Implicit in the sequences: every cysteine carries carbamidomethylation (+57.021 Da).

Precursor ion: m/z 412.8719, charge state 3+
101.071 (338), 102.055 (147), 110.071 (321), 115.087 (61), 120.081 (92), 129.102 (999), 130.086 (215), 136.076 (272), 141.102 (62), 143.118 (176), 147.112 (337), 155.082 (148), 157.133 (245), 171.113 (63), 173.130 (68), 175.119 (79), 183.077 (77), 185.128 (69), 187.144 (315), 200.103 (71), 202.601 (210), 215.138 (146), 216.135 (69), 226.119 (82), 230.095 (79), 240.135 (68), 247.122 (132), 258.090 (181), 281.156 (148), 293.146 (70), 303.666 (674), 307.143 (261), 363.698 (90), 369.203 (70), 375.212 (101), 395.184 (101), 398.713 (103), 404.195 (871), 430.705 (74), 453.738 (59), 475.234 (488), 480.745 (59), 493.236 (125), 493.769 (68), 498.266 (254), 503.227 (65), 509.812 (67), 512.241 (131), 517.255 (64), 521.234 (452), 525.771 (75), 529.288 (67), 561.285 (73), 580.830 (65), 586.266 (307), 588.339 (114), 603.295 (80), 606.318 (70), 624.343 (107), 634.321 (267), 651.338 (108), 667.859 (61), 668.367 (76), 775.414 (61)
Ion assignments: 147.112: y1 +K; 307.143: y2 +C; 404.195: y3 +P; 202.601: y3++; 475.234: y4 +A; 603.295: y5 +Q; 521.234: b5; 634.321: b6 +L; 129.102: y1-H2O; 130.086: y1-NH3; 586.266: y5-NH3; 503.227: b5-H2O; 493.236: a5; 101.071: immonium Q; 136.076: immonium Y
Putative peptide: GDKGYLQAPCK [near certain]
PTMs: only the fixed ones; Intensity explained: 48%; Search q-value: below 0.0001; Neutral mass: 1235.594 Da; Order taken from the database: G1-Y5

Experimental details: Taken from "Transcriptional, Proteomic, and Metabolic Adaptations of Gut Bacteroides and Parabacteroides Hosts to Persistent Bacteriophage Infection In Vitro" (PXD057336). enzyme=trypsin. Acquired on Orbitrap Exploris 480 with HCD.